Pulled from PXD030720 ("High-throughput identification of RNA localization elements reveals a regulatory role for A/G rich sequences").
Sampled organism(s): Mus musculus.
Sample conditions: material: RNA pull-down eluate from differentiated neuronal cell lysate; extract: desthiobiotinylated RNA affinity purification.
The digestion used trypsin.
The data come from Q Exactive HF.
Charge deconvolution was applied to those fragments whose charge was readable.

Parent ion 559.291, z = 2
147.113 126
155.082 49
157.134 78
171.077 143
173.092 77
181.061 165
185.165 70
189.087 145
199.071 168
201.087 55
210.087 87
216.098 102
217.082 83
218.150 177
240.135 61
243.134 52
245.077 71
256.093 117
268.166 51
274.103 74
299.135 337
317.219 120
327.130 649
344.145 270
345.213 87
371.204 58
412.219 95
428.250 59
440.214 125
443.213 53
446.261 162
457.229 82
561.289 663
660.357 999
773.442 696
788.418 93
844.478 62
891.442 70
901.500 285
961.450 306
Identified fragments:
147.113,y1
189.087,a2
199.071,b2-18
216.098,int SGA
217.082,b2
218.150,y2
245.077,int DE
256.093,b3-18
274.103,b3
317.219,y3
327.130,b4-18
344.145,int VDE
428.250,y4-18
440.214,b5-18
443.213,int VDEV
446.261,y4
457.229,int LVDE
561.289,y5
660.357,y6
773.442,y7
844.478,y8
901.500,y9
Interpretation: ESGALVDEVAK
Reliability: very high
Modified residues: none
Elemental formula: C47H80N12O19
Calculated mass: 1116.5663 Da
Intensity explained: 73%
Bond coverage: 9 of 10
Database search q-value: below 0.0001
Taxon: Mus musculus
Observed mass: 1116.567 Da